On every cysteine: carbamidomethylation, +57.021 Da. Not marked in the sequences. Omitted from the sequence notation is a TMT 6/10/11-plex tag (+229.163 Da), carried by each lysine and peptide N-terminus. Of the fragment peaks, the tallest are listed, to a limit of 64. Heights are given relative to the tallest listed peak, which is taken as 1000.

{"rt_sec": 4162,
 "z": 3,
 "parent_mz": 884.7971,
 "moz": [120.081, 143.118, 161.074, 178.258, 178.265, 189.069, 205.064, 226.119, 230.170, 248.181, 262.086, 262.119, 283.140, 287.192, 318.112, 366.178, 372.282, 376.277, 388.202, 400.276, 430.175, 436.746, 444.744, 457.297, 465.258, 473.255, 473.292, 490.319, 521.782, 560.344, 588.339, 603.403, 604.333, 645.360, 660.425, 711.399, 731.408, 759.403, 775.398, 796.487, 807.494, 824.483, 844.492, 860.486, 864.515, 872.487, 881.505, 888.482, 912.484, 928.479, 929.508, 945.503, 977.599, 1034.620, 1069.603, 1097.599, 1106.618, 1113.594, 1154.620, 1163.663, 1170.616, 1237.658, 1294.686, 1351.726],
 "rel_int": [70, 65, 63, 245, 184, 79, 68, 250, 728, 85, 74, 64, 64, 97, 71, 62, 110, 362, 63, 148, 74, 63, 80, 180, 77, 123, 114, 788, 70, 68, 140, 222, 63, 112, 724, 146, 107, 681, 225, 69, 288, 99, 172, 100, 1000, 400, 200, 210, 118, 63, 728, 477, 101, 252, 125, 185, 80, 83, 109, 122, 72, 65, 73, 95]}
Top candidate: GIGMGNLGPAGM(ox)GMEGIGFGINK
Certainty: 0.75
Close rivals: GIGM(ox)GNLGPAGMGMEGIGFGINK, probability 0.15; GIGMGNLGPAGMGM(ox)EGIGFGINK, probability 0.05
The fragments leave the site open.
Neutral mass: 2651.369 Da
Peaks accounted for for the first candidate: 120.08 [immonium F], 161.07 [int GM-CO], 189.07 [int GM], 205.06 [int GM(ox)], 226.12 [int GPA], 230.17 [tag ion], 262.09 [int GM(ox)G], 262.12 [int GFG], 283.14 [int GPAG], 287.19 [b1], 318.11 [int GME], 372.28 [a2], 376.28 [y1], 400.28 [b2], 430.18 [int PAGM(ox)G], 457.30 [b3], 473.29 [y2-NH3], 490.32 [y2], 560.34 [a4], 588.34 [b4], 603.40 [y3], 645.36 [b5], 660.43 [y4], 731.41 [a6], 759.40 [b6], 807.49 [y5], 844.49 [a7], 864.52 [y6], 872.49 [b7], 912.48 [b8-NH3], 929.51 [b8], 977.60 [y7], 1034.62 [y8], 1069.60 [a10], 1097.60 [b10], 1154.62 [b11], 1163.66 [y9], 1237.66 [b12-CH4SO], 1294.69 [b13-CH4SO], 1351.73 [y11]

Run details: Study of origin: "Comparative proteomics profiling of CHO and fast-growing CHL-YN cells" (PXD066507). Organism: Cricetulus griseus. Conditions of this sample: tmt channels: CHO-K1-IgG cells, CHL-YN-IgG cells, lung tissue (triplicates); fraction: 24. Proteins were proteolysed with trypsin. Recorded with HCD fragmentation (instrument: Orbitrap Fusion Lumos).